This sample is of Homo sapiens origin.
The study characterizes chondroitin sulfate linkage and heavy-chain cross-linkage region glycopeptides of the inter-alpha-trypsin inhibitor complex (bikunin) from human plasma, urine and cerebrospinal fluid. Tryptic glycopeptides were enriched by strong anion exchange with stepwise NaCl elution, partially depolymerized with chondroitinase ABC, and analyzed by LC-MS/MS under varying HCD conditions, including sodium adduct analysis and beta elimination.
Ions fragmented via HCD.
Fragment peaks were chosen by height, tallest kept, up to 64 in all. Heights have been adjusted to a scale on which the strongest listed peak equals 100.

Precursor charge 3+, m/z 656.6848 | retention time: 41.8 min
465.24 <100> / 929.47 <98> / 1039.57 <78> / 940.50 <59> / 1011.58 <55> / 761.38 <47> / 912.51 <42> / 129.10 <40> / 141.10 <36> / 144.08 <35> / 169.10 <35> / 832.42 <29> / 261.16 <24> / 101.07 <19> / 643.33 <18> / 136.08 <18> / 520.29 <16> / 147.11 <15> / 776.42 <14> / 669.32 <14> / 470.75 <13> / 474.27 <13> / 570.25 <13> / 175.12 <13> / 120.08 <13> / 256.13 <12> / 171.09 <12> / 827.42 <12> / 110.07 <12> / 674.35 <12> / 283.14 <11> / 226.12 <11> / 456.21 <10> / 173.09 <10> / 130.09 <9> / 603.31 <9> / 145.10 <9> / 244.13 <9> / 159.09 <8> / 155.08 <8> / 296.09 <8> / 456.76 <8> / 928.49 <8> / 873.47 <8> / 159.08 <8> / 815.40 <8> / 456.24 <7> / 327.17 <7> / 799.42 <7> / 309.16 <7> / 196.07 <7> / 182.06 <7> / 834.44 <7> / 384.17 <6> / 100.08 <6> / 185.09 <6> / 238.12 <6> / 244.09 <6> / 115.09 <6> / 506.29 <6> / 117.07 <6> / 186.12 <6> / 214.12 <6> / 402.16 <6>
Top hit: ATQWRPSLVPASAENVNK (99%)
Mods: none; Calculated mass: 1967.0225 Da; From protein: Inter-alpha-trypsin inhibitor heavy chain H4 (ITIH4, Q14624); Position in protein: 319-336; Precursor neutral mass: 1967.033 Da; Residues the ladder does not order: A1-T2, W4-R5, P6-S7, N15-V16
Identified fragments: [(101.07, "Imm-Q"), (129.10, "y1-H2O"), (130.09, "y1-NH3"), (141.10, "internal-PA-CO"), (145.10, "a2"), (147.11, "y1"), (155.08, "b2-H2O"), (159.08, "internal-AS"), (159.09, "Imm-W"), (169.10, "internal-PA"), (173.09, "b2"), (185.09, "internal-PS"), (186.12, "internal-NV-CO"), (214.12, "internal-NV"), (238.12, "internal-PAS-H2O"), (244.09, "internal-EN"), (244.13, "y2-NH3"), (256.13, "internal-PAS"), (261.16, "y2"), (283.14, "b3-H2O"), (327.17, "internal-PASA"), (402.16, "internal-SAEN"), (456.24, "y9-H2O^2"), (465.24, "y9^2"), (470.75, "b8^2"), (474.27, "y4"), (520.29, "b9^2"), (570.25, "internal-PASAEN"), (603.31, "y5"), (643.33, "b5"), (674.35, "y6"), (761.38, "y7"), (799.42, "a7"), (827.42, "b7"), (832.42, "y8"), (834.44, "y15^2"), (912.51, "a8"), (929.47, "y9"), (940.50, "b8"), (1011.58, "a9"), (1039.57, "b9")]